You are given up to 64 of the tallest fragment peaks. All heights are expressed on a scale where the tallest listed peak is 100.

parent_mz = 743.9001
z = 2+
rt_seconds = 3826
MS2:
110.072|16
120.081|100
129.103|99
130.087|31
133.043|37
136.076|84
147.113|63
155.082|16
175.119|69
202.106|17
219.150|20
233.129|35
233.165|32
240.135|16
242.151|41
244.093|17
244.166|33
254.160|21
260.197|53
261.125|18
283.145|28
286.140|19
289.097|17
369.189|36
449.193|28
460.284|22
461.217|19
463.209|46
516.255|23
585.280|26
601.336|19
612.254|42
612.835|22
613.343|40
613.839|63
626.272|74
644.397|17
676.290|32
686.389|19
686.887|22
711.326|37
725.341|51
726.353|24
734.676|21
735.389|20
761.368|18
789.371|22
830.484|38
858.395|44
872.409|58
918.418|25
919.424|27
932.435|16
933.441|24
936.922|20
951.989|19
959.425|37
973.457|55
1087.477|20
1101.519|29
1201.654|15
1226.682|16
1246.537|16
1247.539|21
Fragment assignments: 129.103 -> y1-H2O, 130.087 -> y1-NH3, 147.113 -> y1, 260.197 -> y2, 286.140 -> b3, 460.284 -> y4, 601.336 -> y10^2+, 644.397 -> y6, 686.389 -> y12^2+, 686.887 -> y12^2+ isotope, 735.389 -> precursor-NH3^2+, 830.484 -> y7, 1201.654 -> y10
Best candidate: DGINEKWALAELK
Estimated confidence: confident, 99%
Theoretical neutral mass: 1485.7827 Da; Precursor mass error: +2.0 ppm; Intensity explained: 21%; Bonds covered: 7 of 12; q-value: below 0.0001; Measured neutral mass: 1485.786 Da

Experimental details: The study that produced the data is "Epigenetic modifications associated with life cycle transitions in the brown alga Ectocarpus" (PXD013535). This sample is of Ectocarpus siliculosus origin. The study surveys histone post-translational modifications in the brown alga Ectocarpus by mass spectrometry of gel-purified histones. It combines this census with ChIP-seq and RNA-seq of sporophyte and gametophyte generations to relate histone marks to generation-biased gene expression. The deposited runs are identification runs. Conditions of this sample: strain: Ec32; material: histones from isolated nuclei; extract: acid-extracted histones, SDS-PAGE gel band, protease digest. The protein sample was treated with trypsin for digestion. The peptide ions were fragmented by HCD; the mass spectrometer was Q Exactive HF-X.